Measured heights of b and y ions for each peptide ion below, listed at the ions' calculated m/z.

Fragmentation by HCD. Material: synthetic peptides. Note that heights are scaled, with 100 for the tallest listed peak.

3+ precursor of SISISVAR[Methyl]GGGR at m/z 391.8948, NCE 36
175.119 11 y1
201.123 36 b2
288.155 13 b3
289.162 2 y3
343.706 4 y7²⁺
346.183 18 y4
387.222 28 y8²⁺
443.764 11 y9²⁺
487.281 100 y10²⁺

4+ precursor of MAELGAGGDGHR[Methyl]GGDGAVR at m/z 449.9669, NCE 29
175.119 5 y1
203.085 14 b2
332.127 9 b3
332.509 5 y10³⁺
370.851 3 y11³⁺
389.859 8 y12³⁺
401.220 4 y8²⁺
402.246 13 y4
408.866 20 y13³⁺
432.545 10 y14³⁺
451.552 14 y15³⁺
469.749 4 y9²⁺
489.247 10 y16³⁺
498.260 33 y10²⁺
502.233 2 b5
555.774 9 y11²⁺
584.284 19 y12²⁺
612.795 79 y13²⁺
631.316 4 y7
648.314 20 y14²⁺
676.824 100 y15²⁺
733.366 24 y16²⁺

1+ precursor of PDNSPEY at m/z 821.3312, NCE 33
213.087 25 b2
311.124 7 y2
327.130 49 b3
408.177 100 y3
414.162 60 b4
495.209 18 y4
511.215 9 b5
640.257 12 b6

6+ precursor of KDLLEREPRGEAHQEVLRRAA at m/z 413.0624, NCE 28
343.227 13 y6²⁺
360.540 13 y9³⁺
378.224 4 b6²⁺
384.220 26 y10³⁺
398.891 13 b10³⁺
407.748 30 y7²⁺
442.745 48 b7²⁺
471.778 100 y8²⁺
511.271 9 b13³⁺
540.307 4 y9²⁺

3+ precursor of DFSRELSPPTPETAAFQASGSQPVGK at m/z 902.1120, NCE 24
147.113 3 y1
204.134 39 y2
303.203 2 y3
400.255 64 y4
418.201 2 b7²⁺
466.727 3 b8²⁺
479.751 3 y10²⁺
506.236 3 b4
515.254 2 b9²⁺
528.314 5 y5
553.285 5 y11²⁺
565.777 6 b10²⁺
588.804 1 y12²⁺
615.346 8 y6
635.278 1 b5
672.367 26 y7
674.846 1 y14²⁺
678.825 2 b12²⁺
729.349 6 b13²⁺
748.362 18 b6
759.400 43 y8
764.868 17 b14²⁺
787.894 26 y16²⁺
800.386 31 b15²⁺
830.437 48 y9
835.394 100 b7
873.920 19 b16²⁺
932.447 2 b8
935.471 41 y19²⁺
937.950 9 b17²⁺
958.495 26 y10
973.468 23 b18²⁺
978.987 4 y20²⁺
1016.984 7 b19²⁺
1045.495 1 b20²⁺
1089.011 5 b21²⁺
1105.564 29 y11
1130.548 51 b10
1153.040 6 b22²⁺
1176.601 21 y12
1201.567 2 b23²⁺
1247.638 5 y13
1251.101 4 b24²⁺
1348.686 4 y14
1356.643 4 b12
1457.691 2 b13
1528.728 3 b14
1574.781 5 y16
1599.765 8 b15
1746.833 3 b16

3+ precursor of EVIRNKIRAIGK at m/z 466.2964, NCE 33
147.113 27 y1
204.134 23 y2
229.118 8 b2
317.218 2 y3
329.224 2 y6²⁺
388.255 4 y4
393.271 2 y7²⁺
427.266 3 b7²⁺
450.293 4 y8²⁺
498.303 3 b4
505.317 20 b8²⁺
528.343 9 y9²⁺
540.835 20 b9²⁺
544.357 10 y5
584.885 57 y10²⁺
597.378 17 b10²⁺
625.888 100 b11²⁺
634.420 38 y11²⁺
657.441 11 y6
740.441 6 b6
785.536 1 y7
853.525 1 b7
899.578 2 y8

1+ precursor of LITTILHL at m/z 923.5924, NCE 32
227.175 14 b2
269.161 100 y2
328.223 14 b3
382.245 43 y3
429.271 36 b4
495.329 9 y4
542.355 36 b5
596.377 8 y5
655.439 9 b6
697.424 9 y6
792.498 17 b7

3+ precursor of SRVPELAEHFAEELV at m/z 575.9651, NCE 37
118.086 34 y1
231.170 10 y2
244.140 5 b2
343.209 6 b3
377.216 2 b7²⁺
510.267 100 b9²⁺
569.304 8 b5
583.801 50 b10²⁺
619.320 48 b11²⁺
682.388 7 b6
683.841 53 b12²⁺
748.362 25 b13²⁺
753.425 10 b7
882.468 58 b8
1019.527 16 b9
1166.595 2 b10

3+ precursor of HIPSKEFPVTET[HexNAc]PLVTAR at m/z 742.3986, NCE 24
251.150 72 b2
328.708 2 y6²⁺
518.285 2 b9²⁺
568.809 1 b10²⁺
656.409 21 y6
785.393 6 b12²⁺
839.441 6 b7
988.023 100 y16²⁺
1035.562 9 b9
1044.565 3 y17²⁺
1265.652 2 b11

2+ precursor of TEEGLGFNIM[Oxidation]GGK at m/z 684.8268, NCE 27
147.113 2 y1
204.134 2 y2
231.098 66 b2
261.156 15 y3
360.140 15 b3
408.191 16 y4
417.162 19 b4
420.208 2 y8²⁺
476.750 4 y9²⁺
505.260 2 y10²⁺
521.275 7 y5
530.246 10 b5
569.782 10 y11²⁺
587.267 2 b6
634.303 2 y12²⁺
635.318 25 y6
734.336 2 b7
782.387 19 y7
839.408 100 y8
848.378 1 b8
952.492 15 y9
961.463 2 b9
1009.514 40 y10
1108.498 2 b10
1138.556 41 y11

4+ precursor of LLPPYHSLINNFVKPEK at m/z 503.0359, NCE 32
147.113 25 y1
227.175 51 b2
276.155 7 y2
373.208 100 y3
404.721 9 b7²⁺
431.245 6 y7²⁺
475.933 2 y12³⁺
488.267 17 y8²⁺
501.303 40 y4
544.809 11 y9²⁺
562.638 29 y14³⁺
594.989 59 y15³⁺
600.372 49 y5
644.867 10 y11²⁺
713.396 12 y12²⁺
747.440 26 y6
808.435 29 b7
843.454 12 y14²⁺
861.483 24 y7
975.526 23 y8
1088.610 3 y9

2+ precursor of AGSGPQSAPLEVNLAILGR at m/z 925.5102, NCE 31
175.119 2 y1
232.140 6 y2
273.119 1 b4
345.224 9 y3
370.172 4 b5
458.309 5 y4
498.231 3 b6
529.346 5 y5
585.263 3 b7
597.864 2 y11²⁺
642.430 2 y6
656.300 5 b8
756.473 7 y7
789.454 4 y15²⁺
855.541 8 y8
984.584 6 y9
1097.668 3 y10
1194.720 100 y11
1265.758 19 y12
1352.790 15 y13
1480.848 2 y14